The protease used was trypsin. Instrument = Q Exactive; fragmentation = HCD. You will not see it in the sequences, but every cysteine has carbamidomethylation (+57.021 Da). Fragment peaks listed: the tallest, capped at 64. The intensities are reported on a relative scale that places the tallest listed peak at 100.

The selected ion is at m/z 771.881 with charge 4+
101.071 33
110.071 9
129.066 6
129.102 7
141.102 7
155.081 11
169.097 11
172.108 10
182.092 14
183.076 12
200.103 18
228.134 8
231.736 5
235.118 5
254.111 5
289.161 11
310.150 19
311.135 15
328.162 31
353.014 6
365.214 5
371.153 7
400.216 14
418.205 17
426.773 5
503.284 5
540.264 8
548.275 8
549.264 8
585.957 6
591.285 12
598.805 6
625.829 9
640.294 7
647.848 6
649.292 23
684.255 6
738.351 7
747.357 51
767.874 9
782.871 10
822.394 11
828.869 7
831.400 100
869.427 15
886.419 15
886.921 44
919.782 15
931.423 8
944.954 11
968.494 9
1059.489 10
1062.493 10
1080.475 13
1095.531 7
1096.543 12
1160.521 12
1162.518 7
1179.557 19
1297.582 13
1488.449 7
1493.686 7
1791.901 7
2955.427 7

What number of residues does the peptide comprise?
Residues: 29.

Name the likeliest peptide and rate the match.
{"QAQPSSKPASDVVQPAPVHTQGQVNDENR": "99%"}

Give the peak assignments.
831.400 (y15++), 747.357 (y13++), 886.921 (y16-NH3++), 101.071 (a1), 328.162 (b3), 649.292 (y11++), 310.150 (b3-H2O), 1179.557 (y22++), 200.103 (b2), 418.205 (y3), 919.782 (y26+++), 886.419 (y16-H2O++), 311.135 (b3-NH3), 182.092 (b2-H2O), 400.216 (int PSSK), 1080.475 (b11-NH3), 1297.582 (y11), 183.076 (b2-NH3), 1160.521 (y10), 169.097 (int PA), 289.161 (y2), 944.954 (y17++), 822.394 (y15-H2O++), 782.871 (y14++), 172.108 (a2), 1059.489 (y9), 110.071 (H immonium), 540.264 (b11-H2O++), 549.264 (b11++), 931.423 (y8), 228.134 (int VQ), 1493.686 (y13), 738.351 (y13-H2O++), 640.294 (y11-H2O++), 141.102 (int PA-CO), 1095.531 (y20++), 371.153 (int PASD), 598.805 (b12++), 365.214 (int PAPV)